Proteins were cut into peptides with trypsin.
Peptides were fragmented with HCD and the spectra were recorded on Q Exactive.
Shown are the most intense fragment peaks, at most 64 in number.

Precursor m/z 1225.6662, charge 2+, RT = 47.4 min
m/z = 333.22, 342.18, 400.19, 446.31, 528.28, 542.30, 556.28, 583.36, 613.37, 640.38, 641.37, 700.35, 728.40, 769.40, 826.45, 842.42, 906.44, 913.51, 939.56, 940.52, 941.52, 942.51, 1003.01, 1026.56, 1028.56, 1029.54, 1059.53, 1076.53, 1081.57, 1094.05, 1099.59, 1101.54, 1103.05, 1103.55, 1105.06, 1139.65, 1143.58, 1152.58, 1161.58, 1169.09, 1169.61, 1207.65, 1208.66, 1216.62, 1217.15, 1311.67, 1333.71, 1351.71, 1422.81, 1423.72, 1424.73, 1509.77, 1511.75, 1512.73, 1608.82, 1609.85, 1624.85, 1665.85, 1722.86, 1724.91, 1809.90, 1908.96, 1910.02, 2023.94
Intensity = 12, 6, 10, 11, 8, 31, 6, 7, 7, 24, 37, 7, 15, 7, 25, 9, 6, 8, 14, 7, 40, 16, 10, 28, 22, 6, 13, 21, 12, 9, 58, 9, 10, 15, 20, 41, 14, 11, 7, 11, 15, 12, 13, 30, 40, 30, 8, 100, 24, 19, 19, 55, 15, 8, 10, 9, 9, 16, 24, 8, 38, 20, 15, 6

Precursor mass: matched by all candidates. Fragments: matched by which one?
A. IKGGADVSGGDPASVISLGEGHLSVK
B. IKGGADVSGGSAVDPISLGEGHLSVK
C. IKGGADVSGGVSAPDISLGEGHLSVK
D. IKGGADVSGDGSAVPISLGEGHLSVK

Answer C: IKGGADVSGGVSAPDISLGEGHLSVK. Matching the b and y ions to the spectrum gives 23 for A, 25 for B, 28 for C and 22 for D.

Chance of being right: 99%
Ions assigned:
- y13, 1351.71
- b13, 1099.59
- y15, 1509.77
- y11, 1139.65
- precursor-NH3++, 1217.15
- b11, 941.52
- y19, 1809.90
- b7, 641.37
- b6, 542.30
- b15, 1311.67
- precursor-H2O++, 1216.62
- y10, 1026.56
- y8, 826.45
- y6, 640.38
- b12, 1028.56
- y23++, 1076.53
- y24++, 1105.06
- b16, 1424.73
- y17, 1665.85
- b17, 1511.75
- b24++ isotope, 1103.55
- b8, 728.40
- b25-H2O++, 1143.58
- b23++, 1059.53
- y3, 333.22
- b13-H2O, 1081.57
- y25++, 1169.09
- b25++, 1152.58
- b22++, 1003.01
- b24++, 1103.05
- b18, 1624.85
- b24-H2O++, 1094.05
- b10, 842.42
- a11, 913.51
- y13-H2O, 1333.71
- y5, 583.36
- a7, 613.37